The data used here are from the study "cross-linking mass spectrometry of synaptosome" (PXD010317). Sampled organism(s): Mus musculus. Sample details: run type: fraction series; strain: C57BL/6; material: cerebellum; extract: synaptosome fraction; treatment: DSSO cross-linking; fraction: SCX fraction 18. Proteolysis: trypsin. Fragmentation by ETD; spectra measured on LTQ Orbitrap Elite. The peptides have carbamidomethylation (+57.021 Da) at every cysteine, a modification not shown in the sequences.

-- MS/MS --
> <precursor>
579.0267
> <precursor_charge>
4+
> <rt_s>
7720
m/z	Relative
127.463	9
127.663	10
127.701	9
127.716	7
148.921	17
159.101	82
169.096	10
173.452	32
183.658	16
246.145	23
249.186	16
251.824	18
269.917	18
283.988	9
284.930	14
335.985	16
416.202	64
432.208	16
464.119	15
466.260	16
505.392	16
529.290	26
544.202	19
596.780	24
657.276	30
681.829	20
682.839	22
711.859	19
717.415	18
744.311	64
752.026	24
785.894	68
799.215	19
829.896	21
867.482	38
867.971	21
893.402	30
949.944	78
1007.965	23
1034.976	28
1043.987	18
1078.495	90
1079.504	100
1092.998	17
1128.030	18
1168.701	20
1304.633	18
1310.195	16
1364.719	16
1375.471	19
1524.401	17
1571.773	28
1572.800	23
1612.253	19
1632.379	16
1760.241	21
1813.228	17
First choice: LDNCHSTPLHVAEYMLDAAR
Est. probability: 90%
PTMs: only the fixed ones
Elemental formula: C98H153N29O32S2
Theoretical neutral mass: 2312.0678 Da
Intensity explained: 42%
Backbone bonds with an ion: 8 of 19
From protein: Glycogen debranching enzyme (Agl, F8VPN4)
Organism: Mus musculus
Observed mass: 2312.078 Da
Order taken from the database: L1-D2, N3-H5, T7-H10, V11-A12, E13-M15, D17-A19
Peak identities:
z1	159.101
c2	246.145
z4	416.202
z5	529.290
c10++	596.780
c5	657.276
c12++	681.829
c6	744.311
z14++	785.894
c15++	893.402
c16++	949.944
z18++	1034.976
c19++	1078.495